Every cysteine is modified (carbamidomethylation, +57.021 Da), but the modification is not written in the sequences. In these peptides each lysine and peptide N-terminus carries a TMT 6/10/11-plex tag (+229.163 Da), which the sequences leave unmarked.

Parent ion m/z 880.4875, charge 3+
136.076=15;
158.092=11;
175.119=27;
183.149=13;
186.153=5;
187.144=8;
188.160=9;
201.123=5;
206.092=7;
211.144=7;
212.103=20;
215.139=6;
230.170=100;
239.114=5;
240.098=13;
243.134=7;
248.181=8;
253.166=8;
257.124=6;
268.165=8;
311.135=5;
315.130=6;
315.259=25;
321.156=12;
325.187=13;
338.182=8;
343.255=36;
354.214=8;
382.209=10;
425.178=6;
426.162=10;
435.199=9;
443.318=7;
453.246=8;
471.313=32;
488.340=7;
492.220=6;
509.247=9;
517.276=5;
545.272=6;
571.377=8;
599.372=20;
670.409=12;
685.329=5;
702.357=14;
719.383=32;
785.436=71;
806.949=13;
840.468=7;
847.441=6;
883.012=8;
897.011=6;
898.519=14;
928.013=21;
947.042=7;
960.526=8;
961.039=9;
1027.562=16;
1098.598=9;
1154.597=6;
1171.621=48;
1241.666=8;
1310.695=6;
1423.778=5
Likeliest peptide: LQQADIEATLRPNLQPLGNYR
Probability correct: 99%
PTMs: only the fixed ones | Molecular formula: C113[13C]4H192N33[15N]O35 | Calculated monoisotopic mass: 2638.4394 Da | Error: +0.5 ppm | Explained intensity: 85% | Protein match: PNMA family member 8B (Pnma8b, D3ZQN3) | Location: 30-50 | Organism: Rattus norvegicus | Order taken from the database: T9-R11, P12-N13, P16-L17, G18-N19
Annotated peaks: 136.08 = Imm-Y; 158.09 = y1-NH3; 175.12 = y1; 183.15 = int. PL-CO; 187.14 = int. TL-CO; 211.14 = int. PL; 212.10 = int. PN; 215.14 = int. TL; 230.17 = tag ion; 243.13 = int. IE; 257.12 = int. QQ; 268.17 = int. PLG; 315.13 = int. QAD; 315.26 = a1; 321.16 = y2-NH3; 325.19 = int. PNL; 338.18 = y2; 343.26 = b1; 382.21 = int. PLGN; 435.20 = y3-NH3; 443.32 = a2; 453.25 = int. PNLQ; 471.31 = b2; 492.22 = y4-NH3; 509.25 = y4; 545.27 = int. PLGNY; 571.38 = a3; 599.37 = b3; 670.41 = b4; 702.36 = y6-NH3; 719.38 = y6; 785.44 = b5; 806.95 = y14^2; 840.47 = b13^2; 847.44 = y7; 897.01 = b14^2; 898.52 = b6; 928.01 = y16^2; 960.53 = y8; 961.04 = b15^2; 1027.56 = b7; 1098.60 = b8; 1154.60 = y10-NH3; 1171.62 = y10; 1310.70 = y11-NH3; 1423.78 = y12-NH3

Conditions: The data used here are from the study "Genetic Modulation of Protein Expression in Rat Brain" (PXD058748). This one is from Rattus norvegicus. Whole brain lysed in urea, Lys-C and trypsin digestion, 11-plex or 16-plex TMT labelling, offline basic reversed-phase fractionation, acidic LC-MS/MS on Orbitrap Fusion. The sample: material: whole brain. Proteins were digested with trypsin. The peptide ions were fragmented by HCD; the mass spectrometer was Orbitrap Fusion.